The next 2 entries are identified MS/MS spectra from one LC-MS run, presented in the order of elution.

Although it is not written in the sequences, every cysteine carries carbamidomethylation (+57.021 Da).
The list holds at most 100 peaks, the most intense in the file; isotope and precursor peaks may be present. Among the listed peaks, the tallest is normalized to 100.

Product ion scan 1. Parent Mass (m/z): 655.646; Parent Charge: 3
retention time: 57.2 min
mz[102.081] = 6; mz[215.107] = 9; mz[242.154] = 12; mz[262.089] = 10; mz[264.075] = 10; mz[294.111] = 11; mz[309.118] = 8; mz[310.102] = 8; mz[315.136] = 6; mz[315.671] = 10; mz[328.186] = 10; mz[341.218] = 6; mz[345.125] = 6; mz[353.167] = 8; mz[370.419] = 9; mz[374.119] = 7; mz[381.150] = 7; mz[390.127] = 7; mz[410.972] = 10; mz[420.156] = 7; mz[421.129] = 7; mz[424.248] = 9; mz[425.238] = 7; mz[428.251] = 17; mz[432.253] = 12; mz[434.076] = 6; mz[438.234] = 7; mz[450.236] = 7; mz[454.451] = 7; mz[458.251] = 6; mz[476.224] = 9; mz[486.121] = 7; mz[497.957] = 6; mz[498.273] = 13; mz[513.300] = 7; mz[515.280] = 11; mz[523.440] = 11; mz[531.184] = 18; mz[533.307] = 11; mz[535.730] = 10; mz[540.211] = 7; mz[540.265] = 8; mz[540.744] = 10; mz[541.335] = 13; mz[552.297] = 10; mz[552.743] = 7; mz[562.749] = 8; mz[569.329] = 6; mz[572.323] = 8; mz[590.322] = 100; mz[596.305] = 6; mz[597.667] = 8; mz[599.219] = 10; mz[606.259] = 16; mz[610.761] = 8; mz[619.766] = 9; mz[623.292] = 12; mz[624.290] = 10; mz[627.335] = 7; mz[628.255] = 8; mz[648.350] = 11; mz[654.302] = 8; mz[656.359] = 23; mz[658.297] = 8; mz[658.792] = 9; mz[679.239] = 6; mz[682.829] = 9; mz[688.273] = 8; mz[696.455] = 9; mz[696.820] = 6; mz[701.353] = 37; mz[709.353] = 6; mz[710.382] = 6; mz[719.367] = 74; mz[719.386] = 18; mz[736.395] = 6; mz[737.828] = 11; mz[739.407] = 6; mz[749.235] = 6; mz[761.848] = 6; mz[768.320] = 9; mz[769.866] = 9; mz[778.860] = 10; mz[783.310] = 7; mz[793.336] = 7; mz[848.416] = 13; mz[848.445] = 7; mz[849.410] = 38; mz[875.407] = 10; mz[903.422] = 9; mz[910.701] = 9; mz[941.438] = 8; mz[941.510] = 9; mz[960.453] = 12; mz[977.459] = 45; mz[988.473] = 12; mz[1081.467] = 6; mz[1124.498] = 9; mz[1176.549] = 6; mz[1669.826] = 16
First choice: DVLQLSANM[Oxidation]EEEGTGISR (99%)
Mods: oxidation on M9
Identified fragments: b3 at 328.186, internal VLQ at 341.218, internal SANM[Oxidation] at 420.156, y4 at 432.253, b4-H2O at 438.234, y5 at 533.307, a5 at 541.335, b5-NH3 at 552.297, y10^2 at 562.749, b5 at 569.329, y6-H2O at 572.323, y6 at 590.322, y11-H2O^2 at 610.761, y11^2 at 619.766, y7-H2O at 701.353, b7-NH3 at 710.382, y7 at 719.367, y8 at 848.416, y9 at 977.459, b9 at 988.473, y10 at 1124.498

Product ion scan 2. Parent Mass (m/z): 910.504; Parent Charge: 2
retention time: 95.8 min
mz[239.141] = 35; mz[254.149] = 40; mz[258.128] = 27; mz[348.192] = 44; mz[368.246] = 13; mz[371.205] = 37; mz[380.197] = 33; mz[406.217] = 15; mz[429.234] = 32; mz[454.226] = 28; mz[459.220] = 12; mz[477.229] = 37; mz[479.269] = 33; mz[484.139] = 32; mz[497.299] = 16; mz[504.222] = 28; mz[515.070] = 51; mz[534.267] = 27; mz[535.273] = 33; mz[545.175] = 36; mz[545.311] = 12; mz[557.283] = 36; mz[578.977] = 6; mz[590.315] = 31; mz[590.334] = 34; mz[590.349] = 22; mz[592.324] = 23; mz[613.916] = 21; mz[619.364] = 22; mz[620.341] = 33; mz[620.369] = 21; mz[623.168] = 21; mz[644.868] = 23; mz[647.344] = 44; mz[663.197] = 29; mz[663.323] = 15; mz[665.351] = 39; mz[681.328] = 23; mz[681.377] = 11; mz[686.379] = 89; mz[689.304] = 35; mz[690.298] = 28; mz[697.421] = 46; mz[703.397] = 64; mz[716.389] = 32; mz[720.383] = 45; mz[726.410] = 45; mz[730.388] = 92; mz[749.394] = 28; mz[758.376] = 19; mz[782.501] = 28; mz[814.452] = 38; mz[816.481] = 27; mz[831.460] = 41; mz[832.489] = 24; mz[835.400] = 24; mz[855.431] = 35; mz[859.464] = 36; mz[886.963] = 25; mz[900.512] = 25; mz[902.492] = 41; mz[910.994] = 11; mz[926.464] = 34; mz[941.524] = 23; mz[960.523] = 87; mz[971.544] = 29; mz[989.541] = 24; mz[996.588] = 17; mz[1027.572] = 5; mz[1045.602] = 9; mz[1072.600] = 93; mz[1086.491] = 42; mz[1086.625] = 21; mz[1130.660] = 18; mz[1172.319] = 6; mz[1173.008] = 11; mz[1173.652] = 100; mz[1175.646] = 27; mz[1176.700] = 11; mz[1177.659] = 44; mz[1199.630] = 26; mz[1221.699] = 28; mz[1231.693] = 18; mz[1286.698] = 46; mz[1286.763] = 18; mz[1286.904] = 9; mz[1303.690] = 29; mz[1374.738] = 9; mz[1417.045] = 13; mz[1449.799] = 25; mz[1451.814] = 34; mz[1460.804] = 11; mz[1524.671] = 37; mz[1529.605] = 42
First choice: LWAYLTIQQLLENSK (99%)
Mods: none
Identified fragments: y3 at 348.192, b3 at 371.205, y4-H2O at 459.220, y4 at 477.229, b4 at 534.267, y5 at 590.315, a5 at 619.364, b5 at 647.344, y6-NH3 at 686.379, y6 at 703.397, y12-H2O^2 at 716.389, b6-H2O at 730.388, y7 at 831.460, b8-H2O at 971.544, b8 at 989.541, y9 at 1072.600, y10 at 1173.652, y12 at 1449.799

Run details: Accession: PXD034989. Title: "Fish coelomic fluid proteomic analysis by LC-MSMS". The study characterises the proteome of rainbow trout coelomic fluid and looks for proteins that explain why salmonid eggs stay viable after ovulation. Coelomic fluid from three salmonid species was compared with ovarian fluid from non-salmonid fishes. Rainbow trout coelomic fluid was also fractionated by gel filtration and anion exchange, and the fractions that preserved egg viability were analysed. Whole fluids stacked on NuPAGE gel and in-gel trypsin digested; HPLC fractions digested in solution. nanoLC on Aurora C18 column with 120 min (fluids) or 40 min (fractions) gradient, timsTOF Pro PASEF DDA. The proteins were cleaved with trypsin. The data come from timsTOF Pro.